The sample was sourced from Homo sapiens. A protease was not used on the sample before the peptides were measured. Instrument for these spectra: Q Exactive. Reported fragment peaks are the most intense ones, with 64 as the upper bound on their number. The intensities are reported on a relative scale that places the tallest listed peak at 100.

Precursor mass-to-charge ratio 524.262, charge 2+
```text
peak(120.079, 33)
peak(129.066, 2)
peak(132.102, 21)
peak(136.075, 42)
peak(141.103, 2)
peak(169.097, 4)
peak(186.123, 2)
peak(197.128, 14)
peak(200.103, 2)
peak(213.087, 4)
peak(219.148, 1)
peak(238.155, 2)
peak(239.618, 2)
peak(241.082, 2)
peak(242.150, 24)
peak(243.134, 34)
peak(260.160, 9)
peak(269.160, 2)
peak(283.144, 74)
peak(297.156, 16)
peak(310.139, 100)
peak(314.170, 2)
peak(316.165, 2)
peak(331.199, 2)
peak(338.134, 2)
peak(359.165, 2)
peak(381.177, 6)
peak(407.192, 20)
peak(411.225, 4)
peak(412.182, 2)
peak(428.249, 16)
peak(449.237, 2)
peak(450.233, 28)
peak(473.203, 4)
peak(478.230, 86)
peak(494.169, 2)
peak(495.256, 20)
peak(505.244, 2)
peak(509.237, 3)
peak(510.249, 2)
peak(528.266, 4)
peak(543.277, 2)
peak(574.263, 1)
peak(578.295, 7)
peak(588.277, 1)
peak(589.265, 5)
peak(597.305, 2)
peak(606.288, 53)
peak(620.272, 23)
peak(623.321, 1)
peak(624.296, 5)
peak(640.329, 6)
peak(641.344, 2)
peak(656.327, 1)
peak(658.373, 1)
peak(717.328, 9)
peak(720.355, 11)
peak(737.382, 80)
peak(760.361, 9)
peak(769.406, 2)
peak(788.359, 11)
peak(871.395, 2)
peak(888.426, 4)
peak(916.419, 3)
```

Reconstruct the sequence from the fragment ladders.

The neutral mass of the precursor (m/z 524.262, 2+) is 1046.509 Da.

The y ladder begins at 19.018 (water plus a proton) and is read from the C-terminus:
y1 132.102: +113.084 = L/I
y2 260.160: +128.058 = Q
y3 331.199: +71.039 = A
y4 428.249: +97.050 = P
y5 543.277: +115.028 = D
y6 640.329: +97.052 = P
y7 737.382: +97.053 = P
Subtract the last y ion from the whole peptide (MH+): 310.13 = tentatively F + Y, order unknown

Starting from a proton (1.007), the b series reads from the N-terminus:
b? 505.244: +504.237 = a gap that this step does not resolve
b? 620.272: +115.028 = D
b? 717.328: +97.056 = P
b? 788.359: +71.031 = A
b? 916.419: +128.060 = Q
Beyond the last b ion, up to the whole peptide (MH+, less water): 113.09 = L/I

These singly charged ions give only part of the sequence: <gap 310.13>PPDPAQL. L stands for leucine or isoleucine, which have the same mass.

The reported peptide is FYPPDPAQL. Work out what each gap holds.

The gap of 310.13 is FY, calculated 310.132.
The whole peptide comes to 1046.507 Da, against 1046.509 measured.

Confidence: 99%
Fragment ions: {"imm(F)": 120.08, "y1": 132.10, "imm(Y)": 136.08, "int(PA-CO)": 141.10, "int(PA)": 169.10, "int(AQ)": 200.10, "int(PD)": 213.09, "y2-H2O": 242.15, "y2-NH3": 243.13, "y2": 260.16, "a2": 283.14, "int(PAQ)": 297.16, "int(PPD)": 310.14, "y3-NH3": 314.17, "y3": 331.20, "int(PDPA)": 381.18, "int(PPDP)": 407.19, "y4-NH3": 411.23, "int(DPAQ)": 412.18, "y4": 428.25, "int(YPPD)": 473.20, "int(PPDPA)": 478.23, "b4": 505.24, "int(PDPAQ)": 509.24, "y5": 543.28, "int(PPDPAQ)": 606.29, "b5": 620.27, "y6": 640.33, "b6": 717.33, "y7-NH3": 720.36, "y7": 737.38, "a7": 760.36, "b7": 788.36, "a8": 888.43, "b8": 916.42}